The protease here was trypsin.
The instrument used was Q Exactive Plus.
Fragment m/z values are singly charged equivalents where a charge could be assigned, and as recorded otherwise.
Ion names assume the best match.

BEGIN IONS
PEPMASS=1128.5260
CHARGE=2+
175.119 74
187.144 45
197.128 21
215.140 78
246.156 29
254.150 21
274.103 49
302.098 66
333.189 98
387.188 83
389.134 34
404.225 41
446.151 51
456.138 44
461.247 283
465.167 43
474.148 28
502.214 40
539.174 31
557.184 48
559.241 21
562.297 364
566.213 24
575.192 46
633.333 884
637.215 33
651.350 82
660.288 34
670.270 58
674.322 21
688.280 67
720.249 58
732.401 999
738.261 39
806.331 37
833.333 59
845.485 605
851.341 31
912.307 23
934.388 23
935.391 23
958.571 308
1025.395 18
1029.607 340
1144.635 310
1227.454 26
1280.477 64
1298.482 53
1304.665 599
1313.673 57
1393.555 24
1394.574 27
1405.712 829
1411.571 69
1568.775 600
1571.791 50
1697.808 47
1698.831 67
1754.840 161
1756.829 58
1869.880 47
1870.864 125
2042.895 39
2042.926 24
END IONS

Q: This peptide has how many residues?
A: Residue count: 22.

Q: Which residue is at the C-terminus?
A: R = arginine.

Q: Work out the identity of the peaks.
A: y1 (175.119) | a2 (187.144) | b2-H2O (197.128) | b2 (215.140) | y2 (246.156) | b3-H2O (254.150) | internal-TGD (274.103) | internal-N[Deamidated]GE (302.098) | y3 (333.189) | b4 (387.188) | internal-TGDN[Deamidated] (389.134) | y4 (404.225) | y5 (461.247) | b5 (502.214) | b6 (559.241) | y6 (562.297) | y7 (633.333) | a7 (660.288) | b7-H2O (670.270) | b7 (688.280) | y8 (732.401) | b8-H2O (833.333) | y9 (845.485) | b8 (851.341) | b9-H2O (934.388) | b9-H2O isotope (935.391) | y10 (958.571) | y11 (1029.607) | y12 (1144.635) | b11 (1227.454) | b12-H2O (1280.477) | b12 (1298.482) | y13 (1304.665) | b13-H2O (1393.555) | y14 (1405.712) | b13 (1411.571) | y15 (1568.775) | y16 (1697.808) | y17 (1754.840) | y18 (1869.880)

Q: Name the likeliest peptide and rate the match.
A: LTGDN[Deamidated]GEYTC[Carbamidomethyl]DALIVATGASAR (99%)

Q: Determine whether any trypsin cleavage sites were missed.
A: Missed cleavages: none.